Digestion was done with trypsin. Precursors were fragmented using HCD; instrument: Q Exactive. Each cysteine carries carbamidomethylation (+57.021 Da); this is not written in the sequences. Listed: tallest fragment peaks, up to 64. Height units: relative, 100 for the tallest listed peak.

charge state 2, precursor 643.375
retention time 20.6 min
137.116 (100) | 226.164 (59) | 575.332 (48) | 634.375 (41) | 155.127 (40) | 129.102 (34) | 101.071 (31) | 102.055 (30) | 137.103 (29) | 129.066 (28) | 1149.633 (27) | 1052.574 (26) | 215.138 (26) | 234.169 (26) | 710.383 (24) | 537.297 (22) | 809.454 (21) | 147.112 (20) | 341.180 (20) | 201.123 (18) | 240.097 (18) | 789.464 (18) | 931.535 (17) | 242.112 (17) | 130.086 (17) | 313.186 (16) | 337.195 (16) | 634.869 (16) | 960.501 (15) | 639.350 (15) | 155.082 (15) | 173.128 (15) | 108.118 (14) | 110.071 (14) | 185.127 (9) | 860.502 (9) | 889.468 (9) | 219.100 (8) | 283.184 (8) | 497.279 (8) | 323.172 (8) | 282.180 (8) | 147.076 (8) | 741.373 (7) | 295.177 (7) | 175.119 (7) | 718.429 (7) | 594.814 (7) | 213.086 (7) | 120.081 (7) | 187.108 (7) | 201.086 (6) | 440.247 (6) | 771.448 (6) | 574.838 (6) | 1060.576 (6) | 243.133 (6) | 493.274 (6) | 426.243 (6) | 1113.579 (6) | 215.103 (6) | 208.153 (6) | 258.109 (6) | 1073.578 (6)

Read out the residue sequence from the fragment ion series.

The precursor appears at m/z 643.375 with charge 2+; its neutral mass is 1284.735 Da.

y ladder, starting at 19.018 for water plus a proton, read from the C-terminus:
y1 155.127: +136.109 = K(+8.01)
y2 226.164: +71.037 = A
y4 426.243: +200.079 = a gap consistent with A + E
y5 497.279: +71.036 = A
y7 639.350: +142.071 = possibly A + A
y8 710.383: +71.033 = A
y9 809.454: +99.071 = V
y? 1052.574: +243.120 = a gap consistent with D + K, or G + W, or R + S
y? 1149.633: +97.059 = P
End of the y ladder to MH+: 136.11 = K(+8.01)

Take a proton (1.007) as the start and read the b series from the N-terminus:
b? 234.169: +233.162 = an unread stretch
b? 718.429: +484.260 = an unread stretch
b? 789.464: +71.035 = A
b? 860.502: +71.038 = A
b? 931.535: +71.033 = A
b? 1060.576: +129.041 = E
Between the last b ion and the whole peptide (MH+ - H2O): 207.16 = an unread stretch

Between the cleavages of b 718.429 and y 639.350, by the precursor mass: 71.03 = A

Together the steps give K(+8)P[243.120 Da]VAAAAAEAK(+8), with each open stretch written as its mass.

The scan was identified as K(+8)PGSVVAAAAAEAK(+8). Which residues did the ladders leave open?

243.120 = GSV (calculated 243.122)
Calculated mass 1284.737 Da; observed 1284.735 Da.

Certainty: very strong
Explained peaks:
m/z 137.116: y1-H2O
m/z 226.164: y2
m/z 634.375: parent-H2O++
m/z 155.127: y1
m/z 102.055: immonium E
m/z 1149.633: y13
m/z 1052.574: y12
m/z 234.169: b2
m/z 710.383: y8
m/z 809.454: y9
m/z 341.180: int PGSV
m/z 789.464: b9
m/z 931.535: b11
m/z 242.112: int PGS
m/z 313.186: int VAAA
m/z 337.195: y3-H2O
m/z 634.869: parent-NH3++
m/z 639.350: y7
m/z 860.502: b10
m/z 497.279: y5
m/z 718.429: b8
m/z 440.247: int PGSVV
m/z 771.448: b9-H2O
m/z 1060.576: b12
m/z 426.243: y4
m/z 208.153: y2-H2O